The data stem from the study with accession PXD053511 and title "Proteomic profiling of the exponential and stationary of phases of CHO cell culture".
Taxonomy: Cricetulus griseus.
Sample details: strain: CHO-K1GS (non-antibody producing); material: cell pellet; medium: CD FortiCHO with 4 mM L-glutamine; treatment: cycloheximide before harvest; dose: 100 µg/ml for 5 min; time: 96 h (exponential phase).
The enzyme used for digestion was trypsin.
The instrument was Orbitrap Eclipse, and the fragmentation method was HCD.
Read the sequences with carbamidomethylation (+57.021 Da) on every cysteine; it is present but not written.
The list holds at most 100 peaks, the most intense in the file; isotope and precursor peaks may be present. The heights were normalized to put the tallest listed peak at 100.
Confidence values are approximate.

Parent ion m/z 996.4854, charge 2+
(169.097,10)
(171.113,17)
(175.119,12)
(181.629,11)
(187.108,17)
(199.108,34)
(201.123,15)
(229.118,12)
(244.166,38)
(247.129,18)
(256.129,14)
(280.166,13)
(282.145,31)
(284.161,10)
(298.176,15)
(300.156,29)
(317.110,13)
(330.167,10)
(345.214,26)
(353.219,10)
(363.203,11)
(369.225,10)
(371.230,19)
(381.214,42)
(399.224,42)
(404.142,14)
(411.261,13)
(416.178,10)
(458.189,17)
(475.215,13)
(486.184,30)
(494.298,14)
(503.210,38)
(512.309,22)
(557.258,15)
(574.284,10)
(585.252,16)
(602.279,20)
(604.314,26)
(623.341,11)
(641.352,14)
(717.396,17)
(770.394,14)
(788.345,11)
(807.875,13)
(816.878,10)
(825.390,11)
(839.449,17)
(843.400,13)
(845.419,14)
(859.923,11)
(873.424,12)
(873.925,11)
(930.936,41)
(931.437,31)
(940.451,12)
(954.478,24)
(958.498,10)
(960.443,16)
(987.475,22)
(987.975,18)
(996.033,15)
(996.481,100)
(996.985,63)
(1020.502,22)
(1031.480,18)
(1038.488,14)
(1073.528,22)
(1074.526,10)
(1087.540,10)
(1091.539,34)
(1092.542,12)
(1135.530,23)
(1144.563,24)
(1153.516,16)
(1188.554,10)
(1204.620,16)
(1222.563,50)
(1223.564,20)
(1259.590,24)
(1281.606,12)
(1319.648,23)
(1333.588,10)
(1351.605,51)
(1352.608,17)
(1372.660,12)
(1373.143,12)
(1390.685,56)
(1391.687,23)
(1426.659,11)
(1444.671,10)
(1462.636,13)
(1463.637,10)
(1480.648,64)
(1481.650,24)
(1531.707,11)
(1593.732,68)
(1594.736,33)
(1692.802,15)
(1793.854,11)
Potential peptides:
#1 TPTVLEESDSTDIMQTPK | strong
Mods: none
Formula: C83H138N20O34S
Calculated mass: 1990.9405 Da
Mass error: +7.9 ppm
Explained intensity: 53%
Backbone bonds with an ion: 12 of 17
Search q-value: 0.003
Observed mass: 1990.956 Da
Residues the ladder does not order: T1-P2, S10-D12, M14-Q15, P17-K18
Identified fragments: 171.113 = a(2)+; 199.108 = b(2)+; 201.123 = internal TV; 229.118 = internal DI; 244.166 = y(2)+; 280.166 = internal PTV-H2O; 282.145 = b(3)-H2O+; 298.176 = internal PTV; 300.156 = b(3)+; 330.167 = internal TDI; 345.214 = y(3)+; 371.230 = a(4)+; 381.214 = b(4)-H2O+; 399.224 = b(4)+; 411.261 = internal PTVL; 494.298 = b(5)-H2O+; 512.309 = b(5)+; 604.314 = y(5)+; 623.341 = b(6)-H2O+; 641.352 = b(6)+; 717.396 = y(6)+; 770.394 = b(7)+; 987.475 = prec-H2O++; 987.975 = prec-H2O++ isotope; 996.481 = prec++; 996.985 = prec++ isotope; 1020.502 = y(9)+; 1135.530 = y(10)+; 1222.563 = y(11)+; 1223.564 = y(11)+ isotope; 1333.588 = y(12)-H2O+; 1351.605 = y(12)+; 1352.608 = y(12)+ isotope; 1462.636 = y(13)-H2O+; 1463.637 = y(13)-H2O+ isotope; 1480.648 = y(13)+; 1481.650 = y(13)+ isotope; 1593.732 = y(14)+; 1594.736 = y(14)+ isotope; 1692.802 = y(15)+; 1793.854 = y(16)+
Likely co-fragmented peptide: VSSDNVADLHDKYSTLDL, 2+, precursor 996.48. Ions: 187.108 = b(2)+; 247.129 = y(2)+; 503.210 = b(5)+; 602.279 = b(6)+; 788.345 = b(8)+; 839.449 = y(7)+; 954.478 = y(8)+; 1038.488 = b(10)+; 1091.539 = y(9)+; 1153.516 = b(11)+; 1204.620 = y(10)+; 1281.606 = b(12)+; 1319.648 = y(11)+; 1390.685 = y(12)+; 1444.671 = b(13)+; 1531.707 = b(14)+